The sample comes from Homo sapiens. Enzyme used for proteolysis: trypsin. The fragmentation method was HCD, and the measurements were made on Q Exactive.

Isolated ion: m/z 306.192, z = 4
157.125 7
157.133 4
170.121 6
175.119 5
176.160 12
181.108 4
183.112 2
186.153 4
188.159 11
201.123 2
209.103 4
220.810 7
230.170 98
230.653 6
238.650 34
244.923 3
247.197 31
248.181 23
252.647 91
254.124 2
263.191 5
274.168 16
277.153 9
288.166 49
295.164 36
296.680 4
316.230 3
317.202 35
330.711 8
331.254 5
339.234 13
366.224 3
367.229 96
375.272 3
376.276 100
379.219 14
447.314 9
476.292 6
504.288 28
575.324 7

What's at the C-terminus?
K, lysine.

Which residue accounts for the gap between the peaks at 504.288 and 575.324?
Gap: 71.036 | Match: alanine (A) | Residue mass: 71.037

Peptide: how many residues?
Length: 7 residues.

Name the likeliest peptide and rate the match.
(tmt)-HHAISAK(tmt) - 0.98

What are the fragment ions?
y(1)+	376.276
y(2)+	447.314
b(1)+	367.229
b(2)+	504.288
b(2)++	252.647
b(3)+	575.324
b(3)++	288.166
b(5)-H2O++	379.219
a(1)+	339.234
a(2)+	476.292
HA-CO internal	181.108
IS-H2O internal	183.112
IS internal	201.123
HA internal	209.103
intact tag	230.170